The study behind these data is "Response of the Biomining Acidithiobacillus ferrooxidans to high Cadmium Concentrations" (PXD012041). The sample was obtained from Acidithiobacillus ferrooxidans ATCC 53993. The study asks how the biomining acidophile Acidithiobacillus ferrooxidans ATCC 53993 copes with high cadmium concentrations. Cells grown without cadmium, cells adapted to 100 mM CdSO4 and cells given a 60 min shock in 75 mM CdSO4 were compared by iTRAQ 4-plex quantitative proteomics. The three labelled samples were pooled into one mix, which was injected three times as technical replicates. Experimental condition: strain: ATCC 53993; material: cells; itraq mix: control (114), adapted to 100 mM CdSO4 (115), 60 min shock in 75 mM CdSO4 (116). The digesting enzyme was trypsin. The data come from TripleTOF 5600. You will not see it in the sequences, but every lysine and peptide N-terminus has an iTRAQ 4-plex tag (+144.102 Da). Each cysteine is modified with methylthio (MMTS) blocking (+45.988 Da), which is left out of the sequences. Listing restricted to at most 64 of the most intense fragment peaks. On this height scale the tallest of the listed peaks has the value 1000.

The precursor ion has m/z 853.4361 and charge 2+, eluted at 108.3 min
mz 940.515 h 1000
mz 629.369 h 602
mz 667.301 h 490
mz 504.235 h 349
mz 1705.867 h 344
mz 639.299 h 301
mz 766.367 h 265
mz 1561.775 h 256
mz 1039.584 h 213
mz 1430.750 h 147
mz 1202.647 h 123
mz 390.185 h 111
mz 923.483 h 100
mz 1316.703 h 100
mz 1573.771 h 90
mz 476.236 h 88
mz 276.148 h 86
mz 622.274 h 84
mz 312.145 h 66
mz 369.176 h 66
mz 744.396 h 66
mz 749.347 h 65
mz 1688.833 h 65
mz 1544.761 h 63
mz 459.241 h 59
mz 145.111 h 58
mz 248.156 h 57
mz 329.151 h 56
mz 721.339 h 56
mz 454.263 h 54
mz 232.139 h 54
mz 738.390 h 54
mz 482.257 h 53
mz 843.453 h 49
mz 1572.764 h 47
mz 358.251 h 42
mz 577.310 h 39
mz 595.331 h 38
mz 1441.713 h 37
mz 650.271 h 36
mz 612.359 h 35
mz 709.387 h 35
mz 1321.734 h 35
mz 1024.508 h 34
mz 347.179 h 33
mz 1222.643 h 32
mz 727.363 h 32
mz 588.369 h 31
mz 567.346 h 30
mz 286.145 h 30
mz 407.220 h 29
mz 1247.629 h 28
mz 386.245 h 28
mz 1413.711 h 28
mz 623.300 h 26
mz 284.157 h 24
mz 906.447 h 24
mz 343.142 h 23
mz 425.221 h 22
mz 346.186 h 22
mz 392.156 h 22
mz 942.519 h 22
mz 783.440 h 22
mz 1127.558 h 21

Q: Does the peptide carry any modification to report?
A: No.

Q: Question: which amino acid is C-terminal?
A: That is arginine (R).

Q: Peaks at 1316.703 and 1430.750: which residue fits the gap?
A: Measured gap 114.047 versus residue mass 114.043: a match to asparagine (N).

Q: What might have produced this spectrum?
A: MNNYVPVDGLLNGR - confident

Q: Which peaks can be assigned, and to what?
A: 232.139 = y2, 346.186 = y3, 629.369 = y6, 744.396 = y7, 843.453 = y8, 940.515 = y9, 1039.584 = y10, 1202.647 = y11, 1316.703 = y12, 1430.750 = y13, 276.148 = b1, 390.185 = b2, 504.235 = b3, 667.301 = b4, 766.367 = b5, 1247.629 = b10, 329.151 = y3-NH3, 727.363 = y7-NH3, 923.483 = y9-NH3, 1413.711 = y13-NH3, 650.271 = b4-NH3, 749.347 = b5-NH3, 248.156 = a1, 476.236 = a3, 639.299 = a4, 1705.867 = precursor, 369.176 = internal-PVDG, 392.156 = internal-NNY, 482.257 = internal-PVDGL

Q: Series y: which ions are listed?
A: y2, y3, y6, y7, y8, y9, y10, y11, y12 and y13.

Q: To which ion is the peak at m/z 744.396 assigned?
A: The ion observed at m/z 744.396 is y7. It represents the last 7 residues (DGLLNGR), charge 1+.

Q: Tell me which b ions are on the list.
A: b1, b2, b3, b4, b5 and b10.